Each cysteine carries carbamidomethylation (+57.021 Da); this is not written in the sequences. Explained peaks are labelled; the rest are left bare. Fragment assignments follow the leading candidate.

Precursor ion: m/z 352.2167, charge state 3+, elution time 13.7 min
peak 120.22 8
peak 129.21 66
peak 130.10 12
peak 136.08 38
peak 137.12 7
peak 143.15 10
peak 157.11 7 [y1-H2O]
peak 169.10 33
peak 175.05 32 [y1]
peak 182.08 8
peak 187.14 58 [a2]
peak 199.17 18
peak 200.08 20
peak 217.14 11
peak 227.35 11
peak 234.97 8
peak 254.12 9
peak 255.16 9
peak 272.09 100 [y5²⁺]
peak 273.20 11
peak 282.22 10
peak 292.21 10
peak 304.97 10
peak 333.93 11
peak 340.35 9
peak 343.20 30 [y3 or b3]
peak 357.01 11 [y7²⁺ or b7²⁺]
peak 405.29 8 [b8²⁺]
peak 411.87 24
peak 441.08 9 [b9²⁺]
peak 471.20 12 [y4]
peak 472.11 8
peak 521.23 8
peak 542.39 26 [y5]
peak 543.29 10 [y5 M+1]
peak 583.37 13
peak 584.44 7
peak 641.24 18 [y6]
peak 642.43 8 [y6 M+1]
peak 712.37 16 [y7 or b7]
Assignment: TLQAVAKPAR [0.98]
PTMs: none
Molecular formula: C46H83N15O13
Theoretical neutral mass: 1053.6295 Da
Precursor mass error: -1.1 ppm
Bond coverage: 5 of 9

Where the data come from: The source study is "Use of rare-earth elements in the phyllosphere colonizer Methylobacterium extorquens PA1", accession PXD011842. Biological source: Methylorubrum extorquens PA1. Sample conditions: strain: PA1; material: bacterial cells. Proteins were cut into peptides with trypsin. MS instrument: Orbitrap Fusion | fragmentation: HCD. Low-resolution MS/MS; allow 0.5 m/z on fragment masses.